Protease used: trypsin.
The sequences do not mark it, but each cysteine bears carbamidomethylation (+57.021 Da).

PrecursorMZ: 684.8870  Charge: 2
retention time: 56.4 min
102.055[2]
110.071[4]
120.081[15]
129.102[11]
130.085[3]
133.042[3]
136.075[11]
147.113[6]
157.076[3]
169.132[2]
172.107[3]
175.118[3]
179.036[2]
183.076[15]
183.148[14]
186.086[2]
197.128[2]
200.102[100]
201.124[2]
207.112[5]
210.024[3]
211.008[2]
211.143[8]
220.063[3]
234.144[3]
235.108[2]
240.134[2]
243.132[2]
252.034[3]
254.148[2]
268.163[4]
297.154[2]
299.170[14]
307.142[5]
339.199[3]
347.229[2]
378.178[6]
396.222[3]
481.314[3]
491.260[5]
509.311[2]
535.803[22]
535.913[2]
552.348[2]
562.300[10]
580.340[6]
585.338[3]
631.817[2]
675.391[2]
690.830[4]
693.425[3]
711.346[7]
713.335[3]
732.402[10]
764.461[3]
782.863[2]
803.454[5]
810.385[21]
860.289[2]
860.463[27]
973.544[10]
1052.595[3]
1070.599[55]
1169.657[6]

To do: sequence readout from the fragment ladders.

For the precursor at m/z 684.8870 in charge state 2+, the neutral mass is 1367.759 Da.

y series, C-terminal residue first, counted from water plus a proton (19.018):
y1 147.113: +128.095 = K
y2 307.142: +160.029 = C(+57.02)
y3 378.178: +71.036 = A
y4 491.260: +113.082 = L/I
y5 562.300: +71.040 = A
y6 675.391: +113.091 = L/I
y7 732.402: +57.011 = G
y? 860.463: +128.061 = a gap that could be Q, or A + G
y? 973.544: +113.081 = L/I
y? 1070.599: +97.055 = P
y? 1169.657: +99.058 = V
Beyond the last y ion, up to the whole peptide (MH+): 199.11 = a gap that could be A + Q

The b series is read from the N-terminus and starts from a proton (1.007):
b2 200.102: +199.095 = a gap that could be A + Q
b3 299.170: +99.068 = V
b4 396.222: +97.052 = P
b5 509.311: +113.089 = L/I

These steps get as far as {199.095}VPL{128.061}GLALACK, leaving the gaps open. L is written for L/I.

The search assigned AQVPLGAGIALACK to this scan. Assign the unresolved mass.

AQ weighs 199.096, for the gap of 199.095.
GA weighs 128.059, for the gap of 128.061.
The peptide's calculated mass is 1367.760 Da.

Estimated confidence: high
Fragment matches: 129.102 = y1-H2O, 130.085 = y1-NH3, 133.042 = C(cam) immonium, 147.113 = y1, 169.132 = internal VP-CO, 172.107 = a2, 183.076 = b2-NH3, 183.148 = internal PL-CO, 186.086 = internal GAG, 197.128 = internal VP, 200.102 = b2, 211.143 = internal PL, 268.163 = internal PLG, 299.170 = b3, 307.142 = y2, 339.199 = internal PLGA, 378.178 = y3, 396.222 = b4, 481.314 = a5, 491.260 = y4, 509.311 = b5, 535.803 = y11++, 562.300 = y5, 585.338 = y12++, 675.391 = y6, 732.402 = y7, 860.463 = y9, 973.544 = y10, 1070.599 = y11, 1169.657 = y12